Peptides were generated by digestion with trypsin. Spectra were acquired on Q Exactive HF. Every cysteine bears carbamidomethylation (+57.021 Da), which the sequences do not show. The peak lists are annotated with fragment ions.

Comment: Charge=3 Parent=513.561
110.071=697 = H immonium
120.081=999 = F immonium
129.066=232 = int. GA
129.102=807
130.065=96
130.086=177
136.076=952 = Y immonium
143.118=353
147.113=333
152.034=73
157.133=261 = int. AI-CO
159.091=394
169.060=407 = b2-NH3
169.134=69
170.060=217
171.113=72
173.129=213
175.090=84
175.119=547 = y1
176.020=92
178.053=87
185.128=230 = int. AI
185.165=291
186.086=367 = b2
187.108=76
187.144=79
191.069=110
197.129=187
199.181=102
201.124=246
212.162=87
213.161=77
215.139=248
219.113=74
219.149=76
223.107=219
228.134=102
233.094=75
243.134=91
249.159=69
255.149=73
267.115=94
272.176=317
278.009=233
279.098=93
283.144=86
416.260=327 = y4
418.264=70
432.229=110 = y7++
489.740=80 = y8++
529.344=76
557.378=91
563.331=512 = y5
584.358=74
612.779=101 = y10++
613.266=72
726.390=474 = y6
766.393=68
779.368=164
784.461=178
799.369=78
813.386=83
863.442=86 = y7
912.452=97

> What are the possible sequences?
GQEMDDHYFGAIR (very high)

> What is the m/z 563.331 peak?
You are looking at y5 at m/z 563.331, which corresponds to the last 5 residues (FGAIR), charge 1+.

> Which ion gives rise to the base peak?
m/z 120.081: F immonium, the immonium ion of phenylalanine.

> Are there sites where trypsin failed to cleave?
None were missed.